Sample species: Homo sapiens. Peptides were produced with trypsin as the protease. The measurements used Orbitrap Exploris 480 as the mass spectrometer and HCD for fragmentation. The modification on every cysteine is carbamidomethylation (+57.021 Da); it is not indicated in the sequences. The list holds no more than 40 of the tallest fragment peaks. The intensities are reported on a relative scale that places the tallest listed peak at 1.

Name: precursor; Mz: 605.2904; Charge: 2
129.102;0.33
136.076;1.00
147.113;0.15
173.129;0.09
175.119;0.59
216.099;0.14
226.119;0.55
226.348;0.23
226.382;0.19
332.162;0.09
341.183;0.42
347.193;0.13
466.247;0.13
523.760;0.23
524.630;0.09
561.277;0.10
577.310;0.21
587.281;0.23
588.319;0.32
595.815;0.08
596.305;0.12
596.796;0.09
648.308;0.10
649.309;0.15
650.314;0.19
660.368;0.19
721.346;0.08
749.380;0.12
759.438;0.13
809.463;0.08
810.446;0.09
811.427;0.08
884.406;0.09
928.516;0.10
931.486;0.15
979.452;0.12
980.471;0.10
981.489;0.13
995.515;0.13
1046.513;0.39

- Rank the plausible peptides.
  YN[+0.9840]GDVEDIKR - 99%

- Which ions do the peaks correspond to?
  immonium Y = 136.076; y1 = 175.119; y8++ = 466.247; y9++ = 523.760; y5 = 660.368; y6 = 759.438; y8 = 931.486; y9 = 1046.513

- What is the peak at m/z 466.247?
  m/z 466.247 corresponds to y8++, i.e. the last 8 residues (GDVEDIKR), charge 2+.

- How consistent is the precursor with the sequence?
  Theoretical m/z 605.2909; mass error -0.9 ppm.

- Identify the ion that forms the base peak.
  m/z: 136.076 | Ion: immonium Y | Description: the immonium ion of tyrosine

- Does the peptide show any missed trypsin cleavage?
  The enzyme failed to cut after K9, giving a count of 1.